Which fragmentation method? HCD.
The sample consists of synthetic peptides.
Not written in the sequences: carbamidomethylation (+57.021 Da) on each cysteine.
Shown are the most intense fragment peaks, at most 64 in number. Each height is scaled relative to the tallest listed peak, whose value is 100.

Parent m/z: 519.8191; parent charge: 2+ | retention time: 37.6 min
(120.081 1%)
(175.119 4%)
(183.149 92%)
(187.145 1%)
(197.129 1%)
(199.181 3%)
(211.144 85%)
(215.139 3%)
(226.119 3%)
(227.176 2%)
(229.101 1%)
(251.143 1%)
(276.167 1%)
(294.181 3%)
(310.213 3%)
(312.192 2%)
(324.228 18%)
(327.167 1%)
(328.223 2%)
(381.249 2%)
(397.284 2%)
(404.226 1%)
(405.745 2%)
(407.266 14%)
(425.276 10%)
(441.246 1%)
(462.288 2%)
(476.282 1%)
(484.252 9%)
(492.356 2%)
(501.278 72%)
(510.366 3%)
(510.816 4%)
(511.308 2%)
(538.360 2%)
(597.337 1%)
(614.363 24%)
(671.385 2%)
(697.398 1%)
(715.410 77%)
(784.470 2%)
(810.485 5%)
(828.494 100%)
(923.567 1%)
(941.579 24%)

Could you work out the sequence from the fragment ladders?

A neutral mass of 1037.624 Da follows from the precursor at m/z 519.8191 with charge 2+.

y series, read from the C-terminus, starting from water plus a proton (19.018):
y1 175.119: +156.101 = R
y2 276.167: +101.048 = T
y3 404.226: +128.059 = Q
y4 501.278: +97.052 = P
y5 614.363: +113.085 = L/I
y6 715.410: +101.047 = T
y7 828.494: +113.084 = L/I
y8 941.579: +113.085 = L/I
Remaining mass between the last y ion and MH+: 97.05 = P

b ladder, starting at 1.007 for a proton, read from the N-terminus:
b2 211.144: +210.137 = a gap that may be L/I + P (this step gives no order)
b3 324.228: +113.084 = L/I
b4 425.276: +101.048 = T
b5 538.360: +113.084 = L/I

Match = PLLTLPQTR, mass (calc.) = 1037.623 Da. These steps cannot tell L from I.

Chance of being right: 99%
Fragment ions: 175.119 = y1+; 183.149 = a2+; 187.145 = internal-LT-CO; 197.129 = internal-LT-H2O; 199.181 = internal-LL-CO; 211.144 = b2+; 215.139 = internal-LT; 226.119 = internal-PQ; 227.176 = internal-LL; 251.143 = y4++; 276.167 = y2+; 294.181 = internal-TLP-H2O; 310.213 = internal-LLT-H2O; 312.192 = internal-TLP; 324.228 = b3+; 327.167 = internal-PQT; 328.223 = internal-LLT; 397.284 = a4+; 404.226 = y3+; 405.745 = y7-H2O++; 407.266 = b4-H2O+; 425.276 = b4+; 462.288 = y8-H2O++; 484.252 = y4-NH3+; 501.278 = y4+; 510.366 = a5+; 510.816 = precursor-H2O++; 511.308 = precursor-NH3++; 538.360 = b5+; 597.337 = y5-NH3+; 614.363 = y5+; 697.398 = y6-H2O+; 715.410 = y6+; 810.485 = y7-H2O+; 828.494 = y7+; 923.567 = y8-H2O+; 941.579 = y8+